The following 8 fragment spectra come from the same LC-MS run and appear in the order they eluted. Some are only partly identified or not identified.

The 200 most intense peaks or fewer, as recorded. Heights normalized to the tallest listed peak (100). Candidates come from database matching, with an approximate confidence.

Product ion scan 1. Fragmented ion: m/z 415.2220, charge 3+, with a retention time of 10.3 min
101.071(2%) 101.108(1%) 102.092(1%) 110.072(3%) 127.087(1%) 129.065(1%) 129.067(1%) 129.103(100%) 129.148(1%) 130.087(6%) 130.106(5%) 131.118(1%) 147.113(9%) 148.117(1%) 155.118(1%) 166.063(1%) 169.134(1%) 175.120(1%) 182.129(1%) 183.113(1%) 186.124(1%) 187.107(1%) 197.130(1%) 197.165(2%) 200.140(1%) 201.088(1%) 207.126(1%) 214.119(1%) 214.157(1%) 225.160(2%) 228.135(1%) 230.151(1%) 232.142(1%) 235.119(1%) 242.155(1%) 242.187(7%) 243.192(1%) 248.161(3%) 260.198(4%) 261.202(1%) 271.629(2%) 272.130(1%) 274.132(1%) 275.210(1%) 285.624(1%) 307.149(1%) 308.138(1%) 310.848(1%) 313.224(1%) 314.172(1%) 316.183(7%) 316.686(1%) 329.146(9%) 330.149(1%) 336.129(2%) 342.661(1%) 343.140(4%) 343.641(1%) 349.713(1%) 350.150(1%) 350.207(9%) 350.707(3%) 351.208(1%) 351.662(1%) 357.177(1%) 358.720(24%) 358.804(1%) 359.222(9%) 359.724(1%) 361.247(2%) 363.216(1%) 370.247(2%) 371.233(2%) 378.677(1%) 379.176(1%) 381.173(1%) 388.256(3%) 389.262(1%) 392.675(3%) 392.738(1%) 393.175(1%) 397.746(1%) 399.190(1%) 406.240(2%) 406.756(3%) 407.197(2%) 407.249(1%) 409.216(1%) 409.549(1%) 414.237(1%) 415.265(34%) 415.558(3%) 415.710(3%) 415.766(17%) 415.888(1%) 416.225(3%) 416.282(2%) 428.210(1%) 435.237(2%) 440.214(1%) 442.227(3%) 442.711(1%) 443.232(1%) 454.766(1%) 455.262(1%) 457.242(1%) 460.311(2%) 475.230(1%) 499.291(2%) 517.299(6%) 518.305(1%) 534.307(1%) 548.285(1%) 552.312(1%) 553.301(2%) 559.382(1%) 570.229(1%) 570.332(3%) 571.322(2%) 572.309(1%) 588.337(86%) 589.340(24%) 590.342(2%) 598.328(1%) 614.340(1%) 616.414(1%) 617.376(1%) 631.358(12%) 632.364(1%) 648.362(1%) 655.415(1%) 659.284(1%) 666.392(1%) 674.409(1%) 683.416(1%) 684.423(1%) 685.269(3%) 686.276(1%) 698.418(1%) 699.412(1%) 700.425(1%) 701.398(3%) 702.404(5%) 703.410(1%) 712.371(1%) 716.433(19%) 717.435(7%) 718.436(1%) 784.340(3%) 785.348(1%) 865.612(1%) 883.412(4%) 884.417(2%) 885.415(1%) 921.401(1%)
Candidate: (-18.01)-ESHPHDVVITK
Confidence: doubtful
Fragment assignments:
mz,ion
101.108,imm K
110.072,imm H
129.103,y1-H2O
130.087,y1-NH3
130.106,y1-H2O isotope
147.113,y1
148.117,y1 isotope
230.151,y2-H2O
248.161,y2
285.624,b5^2+
308.138,a3
336.129,b3
343.140,b6^2+
343.641,b6^2+ isotope
361.247,y3
392.675,b7^2+
393.175,b7^2+ isotope
406.240,y7^2+
409.216,prec-H2O^3+
409.549,prec-H2O^3+ isotope
454.766,y8^2+
460.311,y4
559.382,y5
674.409,y6
685.269,b6
686.276,b6 isotope
784.340,b7
785.348,b7 isotope
883.412,b8
884.417,b8 isotope
885.415,b8 2nd isotope

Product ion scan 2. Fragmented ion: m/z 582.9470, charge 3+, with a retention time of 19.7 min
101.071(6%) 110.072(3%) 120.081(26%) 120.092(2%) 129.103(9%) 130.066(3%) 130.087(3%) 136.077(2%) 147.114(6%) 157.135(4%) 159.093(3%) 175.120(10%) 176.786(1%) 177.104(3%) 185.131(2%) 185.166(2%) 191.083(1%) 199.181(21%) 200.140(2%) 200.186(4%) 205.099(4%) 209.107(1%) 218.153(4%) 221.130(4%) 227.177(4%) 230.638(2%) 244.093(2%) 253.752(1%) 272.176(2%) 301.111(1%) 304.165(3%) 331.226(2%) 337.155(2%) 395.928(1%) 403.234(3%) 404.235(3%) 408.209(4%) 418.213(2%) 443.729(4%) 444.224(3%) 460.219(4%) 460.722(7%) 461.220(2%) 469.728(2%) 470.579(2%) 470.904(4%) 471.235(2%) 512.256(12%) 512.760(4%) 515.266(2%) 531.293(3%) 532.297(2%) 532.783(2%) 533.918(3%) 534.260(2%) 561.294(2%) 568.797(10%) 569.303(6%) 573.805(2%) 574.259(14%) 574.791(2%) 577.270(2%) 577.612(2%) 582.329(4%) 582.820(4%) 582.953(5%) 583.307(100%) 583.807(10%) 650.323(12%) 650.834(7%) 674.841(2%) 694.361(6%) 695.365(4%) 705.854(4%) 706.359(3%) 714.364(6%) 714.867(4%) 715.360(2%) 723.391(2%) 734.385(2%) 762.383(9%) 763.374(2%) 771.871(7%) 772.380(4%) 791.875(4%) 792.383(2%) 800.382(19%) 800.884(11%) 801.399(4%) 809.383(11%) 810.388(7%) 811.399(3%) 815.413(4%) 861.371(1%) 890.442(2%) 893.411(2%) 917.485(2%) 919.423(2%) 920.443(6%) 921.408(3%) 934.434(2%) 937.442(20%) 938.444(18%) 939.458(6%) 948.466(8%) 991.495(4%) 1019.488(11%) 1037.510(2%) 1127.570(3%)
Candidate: FGDQYLHAPED(+14.02)ERR
Confidence: tentative
Next best: FGDQYLHAPE(+14.02)DERR - doubtful; FGDQYLHAPEDE(+14.02)RR - doubtful
Too few site-determining ions to place the modification firmly.
Protein: Arginine--tRNA ligase (argS, A0A1M6KBN1)
Fragment assignments for the leading candidate:
mz,ion
101.071,imm Q
110.072,imm H
120.081,imm F
136.077,imm Y
175.120,y1
177.104,a2
205.099,b2
230.638,y3^2+
331.226,y2
408.209,y6^2+
443.729,y7^2+
512.256,y8^2+
512.760,y8^2+ isotope
568.797,y9^2+
569.303,y9^2+ isotope
577.270,prec-NH3^3+
582.953,prec^3+
650.323,y10^2+
705.854,y11-NH3^2+
706.359,y11-NH3^2+ isotope
714.364,y11^2+
714.867,y11^2+ isotope
763.374,y12-NH3^2+
771.871,y12^2+
772.380,y12^2+ isotope
791.875,y13-NH3^2+
792.383,y13-NH3^2+ isotope
800.382,y13^2+
800.884,y13^2+ isotope
815.413,y6

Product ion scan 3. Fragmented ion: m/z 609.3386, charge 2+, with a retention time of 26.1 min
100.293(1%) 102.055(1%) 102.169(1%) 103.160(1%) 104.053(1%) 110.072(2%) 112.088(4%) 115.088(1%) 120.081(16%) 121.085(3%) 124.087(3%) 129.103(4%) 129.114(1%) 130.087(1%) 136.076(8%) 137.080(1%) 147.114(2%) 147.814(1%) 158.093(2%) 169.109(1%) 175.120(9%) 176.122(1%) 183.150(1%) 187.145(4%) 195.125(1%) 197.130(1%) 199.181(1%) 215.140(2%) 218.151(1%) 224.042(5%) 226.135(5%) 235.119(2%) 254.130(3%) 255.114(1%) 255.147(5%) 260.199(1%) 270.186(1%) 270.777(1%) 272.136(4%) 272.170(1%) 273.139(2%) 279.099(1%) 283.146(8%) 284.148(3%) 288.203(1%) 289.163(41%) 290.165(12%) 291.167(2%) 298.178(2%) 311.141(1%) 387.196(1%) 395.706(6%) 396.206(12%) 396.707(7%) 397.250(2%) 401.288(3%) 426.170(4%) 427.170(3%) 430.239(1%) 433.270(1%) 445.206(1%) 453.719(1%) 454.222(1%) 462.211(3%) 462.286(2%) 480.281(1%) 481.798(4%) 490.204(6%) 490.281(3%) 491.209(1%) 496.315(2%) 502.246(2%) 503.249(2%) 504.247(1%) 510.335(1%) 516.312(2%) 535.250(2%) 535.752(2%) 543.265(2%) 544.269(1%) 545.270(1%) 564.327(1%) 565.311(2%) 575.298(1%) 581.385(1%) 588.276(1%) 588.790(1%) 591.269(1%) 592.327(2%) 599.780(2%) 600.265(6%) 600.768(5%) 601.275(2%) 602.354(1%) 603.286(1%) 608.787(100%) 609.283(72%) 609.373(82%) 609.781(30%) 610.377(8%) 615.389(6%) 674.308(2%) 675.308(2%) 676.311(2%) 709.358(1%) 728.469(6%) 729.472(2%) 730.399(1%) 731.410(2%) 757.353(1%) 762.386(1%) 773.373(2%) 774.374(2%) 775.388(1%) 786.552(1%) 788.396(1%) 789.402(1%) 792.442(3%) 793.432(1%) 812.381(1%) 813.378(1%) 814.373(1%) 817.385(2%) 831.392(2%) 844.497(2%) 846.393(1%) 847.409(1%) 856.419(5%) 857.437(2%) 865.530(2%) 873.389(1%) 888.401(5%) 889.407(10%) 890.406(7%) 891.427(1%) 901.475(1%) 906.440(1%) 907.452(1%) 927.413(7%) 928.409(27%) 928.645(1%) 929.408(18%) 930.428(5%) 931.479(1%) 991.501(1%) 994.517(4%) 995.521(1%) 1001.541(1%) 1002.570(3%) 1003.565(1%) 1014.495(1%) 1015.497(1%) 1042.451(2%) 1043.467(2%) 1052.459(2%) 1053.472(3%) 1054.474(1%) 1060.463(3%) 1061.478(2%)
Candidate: (-18.01)-EGSPHIVDLIR
Confidence: doubtful
Fragment assignments:
mz,ion
102.055,imm E
110.072,imm H
112.088,imm R-NH3
129.114,imm R
158.093,y1-NH3
175.120,y1
176.122,y1 isotope
288.203,y2
401.288,y3
433.270,y7^2+
462.211,a5
481.798,y8^2+
490.204,b5
491.209,b5 isotope
516.312,y4
575.298,a6
603.286,b6
615.389,y5
728.469,y6
729.472,y6 isotope
817.385,b8
865.530,y7

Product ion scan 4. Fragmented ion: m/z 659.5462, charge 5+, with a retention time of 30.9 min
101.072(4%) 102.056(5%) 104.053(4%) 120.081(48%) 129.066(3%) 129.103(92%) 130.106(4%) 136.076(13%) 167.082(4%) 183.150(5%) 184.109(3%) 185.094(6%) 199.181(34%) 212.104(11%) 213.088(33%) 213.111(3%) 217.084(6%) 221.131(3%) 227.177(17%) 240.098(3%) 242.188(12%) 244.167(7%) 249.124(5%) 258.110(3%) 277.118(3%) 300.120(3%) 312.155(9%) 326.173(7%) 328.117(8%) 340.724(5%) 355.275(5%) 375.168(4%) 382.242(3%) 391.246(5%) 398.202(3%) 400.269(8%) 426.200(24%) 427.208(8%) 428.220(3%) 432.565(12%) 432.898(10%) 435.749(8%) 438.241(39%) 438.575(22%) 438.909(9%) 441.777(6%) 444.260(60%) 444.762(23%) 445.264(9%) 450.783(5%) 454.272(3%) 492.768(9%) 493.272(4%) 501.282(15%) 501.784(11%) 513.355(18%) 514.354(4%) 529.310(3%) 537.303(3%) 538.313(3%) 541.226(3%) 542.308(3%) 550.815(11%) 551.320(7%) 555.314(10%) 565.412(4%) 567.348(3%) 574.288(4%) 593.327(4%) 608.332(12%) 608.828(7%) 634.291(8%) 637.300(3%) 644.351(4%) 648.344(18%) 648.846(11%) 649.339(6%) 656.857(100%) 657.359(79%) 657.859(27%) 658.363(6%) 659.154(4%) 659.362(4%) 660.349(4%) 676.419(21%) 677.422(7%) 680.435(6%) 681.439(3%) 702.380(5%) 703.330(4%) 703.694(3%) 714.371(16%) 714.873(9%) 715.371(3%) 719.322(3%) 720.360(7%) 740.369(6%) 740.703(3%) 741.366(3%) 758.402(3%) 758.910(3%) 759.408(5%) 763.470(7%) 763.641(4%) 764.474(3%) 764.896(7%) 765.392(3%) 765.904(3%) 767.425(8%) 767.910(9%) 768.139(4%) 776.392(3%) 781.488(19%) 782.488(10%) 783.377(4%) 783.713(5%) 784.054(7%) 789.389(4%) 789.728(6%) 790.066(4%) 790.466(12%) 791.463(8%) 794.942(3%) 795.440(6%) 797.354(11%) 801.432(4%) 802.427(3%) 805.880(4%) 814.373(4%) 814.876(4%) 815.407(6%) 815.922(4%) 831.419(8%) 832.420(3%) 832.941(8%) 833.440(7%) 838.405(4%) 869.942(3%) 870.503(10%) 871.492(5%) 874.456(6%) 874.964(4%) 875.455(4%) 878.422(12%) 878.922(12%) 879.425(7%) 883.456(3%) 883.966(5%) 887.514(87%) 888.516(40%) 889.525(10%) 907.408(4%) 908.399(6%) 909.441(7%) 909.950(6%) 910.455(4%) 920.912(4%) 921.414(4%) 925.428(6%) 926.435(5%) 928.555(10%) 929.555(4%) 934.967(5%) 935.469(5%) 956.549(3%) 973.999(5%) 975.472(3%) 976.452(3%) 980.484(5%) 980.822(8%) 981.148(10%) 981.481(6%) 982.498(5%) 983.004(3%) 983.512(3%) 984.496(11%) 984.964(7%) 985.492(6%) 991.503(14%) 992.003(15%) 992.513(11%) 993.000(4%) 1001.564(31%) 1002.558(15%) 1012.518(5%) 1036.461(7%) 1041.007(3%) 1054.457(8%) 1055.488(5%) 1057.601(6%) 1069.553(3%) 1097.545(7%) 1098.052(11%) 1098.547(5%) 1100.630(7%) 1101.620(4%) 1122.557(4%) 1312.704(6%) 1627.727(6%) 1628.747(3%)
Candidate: VLK(+14.02)PLDTFEQYKGMTTDPDVNPNYIRPK
Confidence: doubtful
Next best: VLKPLD(+14.02)TFEQYKGMTTDPDVNPNYIRPK - doubtful
Too few site-determining ions to place the modification firmly.
Fragment assignments for the leading candidate:
mz,ion
101.072,imm Q
102.056,imm E
104.053,imm M
120.081,imm F
129.103,y1-H2O
130.106,y1-H2O isotope
136.076,imm Y
184.109,internal NP-CO
185.094,internal DP-CO
212.104,internal NP
213.088,internal DP
217.084,internal DT
221.131,internal TF-CO
240.098,internal EQ-H2O
244.167,y2
249.124,internal TF
258.110,internal EQ
277.118,internal FE
312.155,internal PDV
326.173,internal PLD
328.117,internal DPD
340.724,b6^2+
355.275,b3
375.168,internal PNY
382.242,b7-H2O^2+
391.246,b7^2+
400.269,y3
426.200,internal PDVN
435.749,y7-NH3^2+
438.241,y11^3+
438.575,y11^3+ isotope
438.909,y11^3+ 2nd isotope
444.260,y7^2+
444.762,y7^2+ isotope
445.264,y7^2+ 2nd isotope
492.768,y8-NH3^2+
493.272,y8-NH3^2+ isotope
501.282,y8^2+
501.784,y8^2+ isotope
513.355,y4
514.354,y4 isotope
529.310,b9^2+
542.308,y9-NH3^2+
550.815,y9^2+
551.320,y9^2+ isotope
565.412,b5
574.288,internal PLDTF
593.327,b10^2+
608.332,y10^2+
608.828,y10^2+ isotope
637.300,internal PDVNPN
644.351,internal PNYIR
648.344,y11-NH3^2+
648.846,y11-NH3^2+ isotope
649.339,y17^3+
656.857,y11^2+
657.359,y11^2+ isotope
657.859,y11^2+ 2nd isotope
658.363,y11^2+ 3rd isotope
676.419,y5
677.422,y5 isotope
680.435,b6
681.439,b6 isotope
703.330,internal PLDTFE
703.694,y18^3+
714.371,y12^2+
714.873,y12^2+ isotope
715.371,y12^2+ 2nd isotope
758.910,b13-NH3^2+
759.408,b13-NH3^2+ isotope
763.470,b7-H2O
764.474,b7-H2O isotope
764.896,y13^2+
765.392,y13^2+ isotope
767.425,b13^2+
781.488,b7
782.488,b7 isotope
789.389,y20^3+
789.728,y20^3+ isotope
790.066,y20^3+ 2nd isotope
790.466,y6
791.463,y6 isotope
815.407,y14^2+
832.941,b14^2+
833.440,b14^2+ isotope
838.405,y21^3+
874.456,b15-H2O^2+
874.964,b15-H2O^2+ isotope
883.456,b15^2+
883.966,b15^2+ isotope
887.514,y7
888.516,y7 isotope
889.525,y7 2nd isotope
909.441,y16^2+
909.950,y16^2+ isotope
910.455,y16^2+ 2nd isotope
928.555,b8
929.555,b8 isotope
980.484,y25^3+
980.822,y25^3+ isotope
981.148,y25^3+ 2nd isotope
981.481,y25^3+ 3rd isotope
982.498,b17-H2O^2+
983.004,b17-H2O^2+ isotope
983.512,b17-H2O^2+ 2nd isotope
991.503,b17^2+
992.003,b17^2+ isotope
992.513,b17^2+ 2nd isotope
1001.564,y8
1057.601,b9
1097.545,b19^2+
1098.052,b19^2+ isotope
1098.547,b19^2+ 2nd isotope
1100.630,y9
1312.704,y11

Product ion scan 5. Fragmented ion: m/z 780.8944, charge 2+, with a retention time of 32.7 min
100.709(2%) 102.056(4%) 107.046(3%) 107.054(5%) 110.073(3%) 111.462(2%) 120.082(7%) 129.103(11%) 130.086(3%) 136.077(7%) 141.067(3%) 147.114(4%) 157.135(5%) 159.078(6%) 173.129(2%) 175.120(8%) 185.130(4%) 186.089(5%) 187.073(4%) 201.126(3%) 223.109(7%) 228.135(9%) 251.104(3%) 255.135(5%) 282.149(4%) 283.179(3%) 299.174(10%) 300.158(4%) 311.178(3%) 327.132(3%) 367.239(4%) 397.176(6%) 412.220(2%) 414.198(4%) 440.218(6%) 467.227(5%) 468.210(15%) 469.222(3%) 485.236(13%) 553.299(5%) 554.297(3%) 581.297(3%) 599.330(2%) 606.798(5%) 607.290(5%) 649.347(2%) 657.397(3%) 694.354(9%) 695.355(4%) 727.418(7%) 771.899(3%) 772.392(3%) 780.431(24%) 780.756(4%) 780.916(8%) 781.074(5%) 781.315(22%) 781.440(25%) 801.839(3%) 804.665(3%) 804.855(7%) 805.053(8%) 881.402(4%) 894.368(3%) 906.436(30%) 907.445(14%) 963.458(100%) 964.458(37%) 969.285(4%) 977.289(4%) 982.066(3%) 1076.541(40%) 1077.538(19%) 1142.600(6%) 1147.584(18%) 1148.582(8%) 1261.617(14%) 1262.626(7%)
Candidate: N(+0.98)ALNALGPDNIYER
Confidence: leaning
Fragment assignments:
mz,ion
102.056,imm E
136.077,imm Y
157.135,internal AL-CO
159.078,a2
175.120,y1
185.130,internal AL
186.089,internal NA
187.073,b2
228.135,internal LN
282.149,b3-H2O
299.174,internal ALN
300.158,b3
327.132,internal PDN
397.176,b4-NH3
414.198,b4
440.218,internal PDNI
467.227,y3
468.210,b5-NH3
485.236,b5
581.297,b6-NH3
694.354,y5
695.355,y5 isotope
771.899,prec-H2O^2+
772.392,prec-NH3^2+
906.436,y7
907.445,y7 isotope
963.458,y8
964.458,y8 isotope
1076.541,y9
1077.538,y9 isotope
1147.584,y10
1148.582,y10 isotope
1261.617,y11
1262.626,y11 isotope

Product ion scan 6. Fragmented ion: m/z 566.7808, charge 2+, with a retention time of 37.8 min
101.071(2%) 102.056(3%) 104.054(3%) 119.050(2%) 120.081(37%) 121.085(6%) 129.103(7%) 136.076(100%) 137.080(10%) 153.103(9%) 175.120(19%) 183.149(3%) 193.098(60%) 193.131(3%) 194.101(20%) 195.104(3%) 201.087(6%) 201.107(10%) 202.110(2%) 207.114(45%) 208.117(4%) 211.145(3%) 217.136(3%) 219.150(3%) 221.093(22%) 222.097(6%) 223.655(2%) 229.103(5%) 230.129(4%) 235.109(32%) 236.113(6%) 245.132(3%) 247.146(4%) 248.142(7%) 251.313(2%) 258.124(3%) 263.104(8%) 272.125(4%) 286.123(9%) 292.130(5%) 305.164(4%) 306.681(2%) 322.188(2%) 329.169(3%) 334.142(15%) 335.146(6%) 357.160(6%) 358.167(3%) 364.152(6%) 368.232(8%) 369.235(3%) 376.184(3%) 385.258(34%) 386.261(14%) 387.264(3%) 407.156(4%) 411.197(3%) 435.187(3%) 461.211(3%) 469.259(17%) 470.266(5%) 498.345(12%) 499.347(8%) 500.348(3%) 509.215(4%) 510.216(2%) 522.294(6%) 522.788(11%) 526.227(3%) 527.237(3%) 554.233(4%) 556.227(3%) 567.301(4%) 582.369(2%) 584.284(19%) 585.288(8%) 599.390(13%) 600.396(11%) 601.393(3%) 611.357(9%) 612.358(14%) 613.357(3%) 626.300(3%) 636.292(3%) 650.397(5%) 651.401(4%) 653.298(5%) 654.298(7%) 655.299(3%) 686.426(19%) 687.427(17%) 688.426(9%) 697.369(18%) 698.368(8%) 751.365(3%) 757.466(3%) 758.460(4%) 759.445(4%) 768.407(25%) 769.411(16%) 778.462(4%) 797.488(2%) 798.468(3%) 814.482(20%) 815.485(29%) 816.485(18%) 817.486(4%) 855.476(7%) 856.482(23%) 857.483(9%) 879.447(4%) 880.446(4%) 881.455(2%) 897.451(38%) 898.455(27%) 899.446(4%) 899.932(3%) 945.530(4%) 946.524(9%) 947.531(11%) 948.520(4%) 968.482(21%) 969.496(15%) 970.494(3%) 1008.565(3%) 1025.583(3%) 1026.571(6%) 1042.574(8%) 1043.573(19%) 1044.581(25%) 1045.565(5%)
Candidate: YAEALDFFR as its M+1 isotope
Confidence: confident
Intensity explained: 39%
Protein: Cyclic nucleotide-binding domain-containing protein (SAMN02745219_00165, A0A1M6AJ54)
Fragment assignments:
mz,ion
102.056,imm E
120.081,imm F
121.085,imm F isotope
136.076,imm Y
137.080,imm Y isotope
175.120,y1
207.114,a2
208.117,a2 isotope
235.109,b2
236.113,b2 isotope
272.125,internal AEA
305.164,y2-NH3
322.188,y2
364.152,b3
435.187,b4
469.259,y3
470.266,y3 isotope
584.284,y4
585.288,y4 isotope
697.369,y5
698.368,y5 isotope
768.407,y6
769.411,y6 isotope
879.447,y7-H2O
880.446,y7-H2O isotope
881.455,y7-H2O 2nd isotope
897.451,y7
898.455,y7 isotope
968.482,y8

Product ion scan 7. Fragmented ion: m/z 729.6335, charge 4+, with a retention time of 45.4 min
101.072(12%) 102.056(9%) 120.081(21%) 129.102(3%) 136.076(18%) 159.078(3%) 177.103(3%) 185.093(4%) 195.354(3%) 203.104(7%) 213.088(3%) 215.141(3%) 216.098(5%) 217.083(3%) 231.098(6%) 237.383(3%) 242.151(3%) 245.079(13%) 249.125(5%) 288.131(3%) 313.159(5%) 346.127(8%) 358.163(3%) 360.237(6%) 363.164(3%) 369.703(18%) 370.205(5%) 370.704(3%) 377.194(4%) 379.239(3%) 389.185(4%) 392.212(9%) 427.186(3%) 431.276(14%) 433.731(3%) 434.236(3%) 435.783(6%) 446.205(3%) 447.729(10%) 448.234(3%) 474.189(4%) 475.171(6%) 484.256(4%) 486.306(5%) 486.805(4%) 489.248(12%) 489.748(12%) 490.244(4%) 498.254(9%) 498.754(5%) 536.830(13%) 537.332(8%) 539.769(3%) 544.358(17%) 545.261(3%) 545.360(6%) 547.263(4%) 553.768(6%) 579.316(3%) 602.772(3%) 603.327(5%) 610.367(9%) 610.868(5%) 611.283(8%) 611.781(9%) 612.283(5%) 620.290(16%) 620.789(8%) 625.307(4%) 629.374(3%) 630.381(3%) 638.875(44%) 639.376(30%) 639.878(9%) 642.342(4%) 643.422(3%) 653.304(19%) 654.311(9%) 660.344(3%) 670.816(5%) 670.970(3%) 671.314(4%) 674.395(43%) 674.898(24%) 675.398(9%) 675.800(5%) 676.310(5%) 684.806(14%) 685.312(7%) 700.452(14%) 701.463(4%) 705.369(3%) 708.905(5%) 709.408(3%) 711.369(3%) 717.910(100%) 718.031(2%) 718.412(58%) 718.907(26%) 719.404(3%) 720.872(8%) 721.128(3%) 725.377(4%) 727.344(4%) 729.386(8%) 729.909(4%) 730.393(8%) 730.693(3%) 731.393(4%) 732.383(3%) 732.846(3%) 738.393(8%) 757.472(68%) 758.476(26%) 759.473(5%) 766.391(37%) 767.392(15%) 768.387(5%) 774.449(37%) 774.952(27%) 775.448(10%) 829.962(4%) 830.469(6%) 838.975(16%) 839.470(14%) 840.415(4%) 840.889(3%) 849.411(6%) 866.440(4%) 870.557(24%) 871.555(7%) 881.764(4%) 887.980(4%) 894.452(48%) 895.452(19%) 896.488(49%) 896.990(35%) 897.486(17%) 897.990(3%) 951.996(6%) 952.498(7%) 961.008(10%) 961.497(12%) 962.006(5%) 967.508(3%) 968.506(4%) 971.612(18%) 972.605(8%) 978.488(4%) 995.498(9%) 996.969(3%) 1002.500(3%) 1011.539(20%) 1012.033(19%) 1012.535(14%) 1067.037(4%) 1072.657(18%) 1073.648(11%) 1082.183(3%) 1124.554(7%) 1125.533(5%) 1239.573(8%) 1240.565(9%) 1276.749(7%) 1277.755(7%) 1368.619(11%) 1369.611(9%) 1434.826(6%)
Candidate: no confident match

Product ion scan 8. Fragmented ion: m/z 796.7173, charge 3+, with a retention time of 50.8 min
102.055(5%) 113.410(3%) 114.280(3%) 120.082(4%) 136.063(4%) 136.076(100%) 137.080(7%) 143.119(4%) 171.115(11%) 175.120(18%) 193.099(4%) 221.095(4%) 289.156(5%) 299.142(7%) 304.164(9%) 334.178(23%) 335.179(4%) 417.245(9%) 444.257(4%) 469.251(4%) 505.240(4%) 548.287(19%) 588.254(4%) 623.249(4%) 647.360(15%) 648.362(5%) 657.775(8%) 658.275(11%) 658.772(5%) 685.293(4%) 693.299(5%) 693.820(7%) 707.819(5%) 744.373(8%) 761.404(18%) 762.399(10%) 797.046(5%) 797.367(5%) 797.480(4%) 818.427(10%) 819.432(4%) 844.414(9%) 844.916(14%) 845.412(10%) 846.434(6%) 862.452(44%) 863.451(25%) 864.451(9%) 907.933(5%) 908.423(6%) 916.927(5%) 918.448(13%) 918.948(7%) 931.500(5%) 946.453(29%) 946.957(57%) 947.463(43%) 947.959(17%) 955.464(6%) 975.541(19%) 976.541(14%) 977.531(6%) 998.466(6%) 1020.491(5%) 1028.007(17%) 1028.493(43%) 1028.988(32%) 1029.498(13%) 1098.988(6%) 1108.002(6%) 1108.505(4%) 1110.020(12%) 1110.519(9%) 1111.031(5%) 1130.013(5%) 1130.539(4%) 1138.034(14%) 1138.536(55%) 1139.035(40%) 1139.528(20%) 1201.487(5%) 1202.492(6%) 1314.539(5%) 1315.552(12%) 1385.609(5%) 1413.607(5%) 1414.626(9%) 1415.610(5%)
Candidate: IGYYGFGQYENVITNVMLER and a sodium ion in place of a proton (+21.982 Da), position not fixed by the fragments
Confidence: fairly confident
Protein: Quinone-modifying oxidoreductase subunit QmoA (SAMN02745219_03059, A0A1M6L541)
Fragment assignments:
mz,ion
102.055,imm E
120.082,imm F
136.076,imm Y
137.080,imm Y isotope
143.119,a2
171.115,b2
175.120,y1
193.099,internal GY-CO
221.095,internal GY
304.164,y2
334.178,b3
335.179,b3 isotope
417.245,y3
548.287,y4
647.360,y5
648.362,y5 isotope
744.373,y6-NH3
761.404,y6
844.414,y14^2+
844.916,y14^2+ isotope
845.412,y14^2+ 2nd isotope
862.452,y7
863.451,y7 isotope
864.451,y7 2nd isotope
946.453,y16^2+
946.957,y16^2+ isotope
947.463,y16^2+ 2nd isotope
947.959,y16^2+ 3rd isotope
975.541,y8
976.541,y8 isotope
1028.007,y17^2+
1138.034,y19^2+
1314.539,b11
1413.607,b12

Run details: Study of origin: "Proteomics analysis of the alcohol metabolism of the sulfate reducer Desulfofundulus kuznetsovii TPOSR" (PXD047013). Material from Desulfofundulus sp. TPOSR was analysed. Experimental condition: strain: TPOSR (DSM 110707); genome: GCF_011393055.1; material: cells; treatment: lactate (20 mM) as electron donor; time: mid-exponential phase. The enzyme used for digestion was trypsin. Fragment spectra were generated by HCD and measured on Orbitrap Exploris 480.